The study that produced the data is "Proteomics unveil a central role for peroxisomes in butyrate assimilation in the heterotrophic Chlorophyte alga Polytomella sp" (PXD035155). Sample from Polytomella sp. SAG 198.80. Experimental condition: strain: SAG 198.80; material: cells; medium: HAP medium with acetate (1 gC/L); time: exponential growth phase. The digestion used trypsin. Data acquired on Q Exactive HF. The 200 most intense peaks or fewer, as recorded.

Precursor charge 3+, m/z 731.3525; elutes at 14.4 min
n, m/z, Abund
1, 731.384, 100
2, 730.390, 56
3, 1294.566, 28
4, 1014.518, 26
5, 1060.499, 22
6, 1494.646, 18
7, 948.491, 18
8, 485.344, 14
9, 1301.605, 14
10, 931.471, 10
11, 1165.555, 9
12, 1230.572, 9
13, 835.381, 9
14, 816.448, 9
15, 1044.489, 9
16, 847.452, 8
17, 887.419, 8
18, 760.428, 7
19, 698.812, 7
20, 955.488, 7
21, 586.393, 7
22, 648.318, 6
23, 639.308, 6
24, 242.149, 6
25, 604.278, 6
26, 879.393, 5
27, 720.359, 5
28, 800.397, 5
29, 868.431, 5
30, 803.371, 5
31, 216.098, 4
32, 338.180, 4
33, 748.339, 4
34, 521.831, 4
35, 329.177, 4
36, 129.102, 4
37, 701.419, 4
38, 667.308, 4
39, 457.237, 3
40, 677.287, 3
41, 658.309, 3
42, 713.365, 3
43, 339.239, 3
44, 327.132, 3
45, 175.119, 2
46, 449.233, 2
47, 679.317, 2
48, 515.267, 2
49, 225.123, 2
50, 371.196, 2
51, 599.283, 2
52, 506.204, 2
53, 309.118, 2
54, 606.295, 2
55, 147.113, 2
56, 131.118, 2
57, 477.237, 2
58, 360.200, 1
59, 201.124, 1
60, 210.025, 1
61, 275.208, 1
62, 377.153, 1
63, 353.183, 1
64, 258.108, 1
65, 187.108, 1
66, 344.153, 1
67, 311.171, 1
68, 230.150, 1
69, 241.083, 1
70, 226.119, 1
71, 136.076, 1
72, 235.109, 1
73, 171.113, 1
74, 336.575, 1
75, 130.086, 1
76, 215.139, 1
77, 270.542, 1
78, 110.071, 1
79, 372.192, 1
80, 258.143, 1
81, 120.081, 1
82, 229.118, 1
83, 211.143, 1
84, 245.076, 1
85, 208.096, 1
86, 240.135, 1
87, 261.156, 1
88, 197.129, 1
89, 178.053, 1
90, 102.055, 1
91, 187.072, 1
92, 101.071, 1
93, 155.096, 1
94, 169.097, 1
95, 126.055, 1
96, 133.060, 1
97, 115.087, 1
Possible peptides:
1. IQSQLQEASM[+15.9949]EDDDTPLKK: 0.99
Bonds covered: 14 of 18
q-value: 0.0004
Protein match: P-type Ca(2+) transporter (PPAR00522_LOCUS7380, A0A7S0UWQ2)
Fragment ions:
| m/z | ion |
|---|---|
| 101.071 | imm(Q) |
| 102.055 | imm(E) |
| 129.102 | y1-H2O |
| 130.086 | y1-NH3 |
| 147.113 | y1 |
| 225.123 | b2-NH3 |
| 242.149 | b2 |
| 275.208 | y2 |
| 311.171 | b3-H2O |
| 329.177 | b3 |
| 339.239 | internal PLK |
| 344.153 | internal QSQ |
| 457.237 | b4 |
| 485.344 | y4 |
| 586.393 | y5 |
| 604.278 | y10 2+ |
| 701.419 | y6 |
| 816.448 | y7 |
| 931.471 | y8 |
| 1060.499 | y9 |
| 1294.566 | y11 |
| 1494.646 | y13 |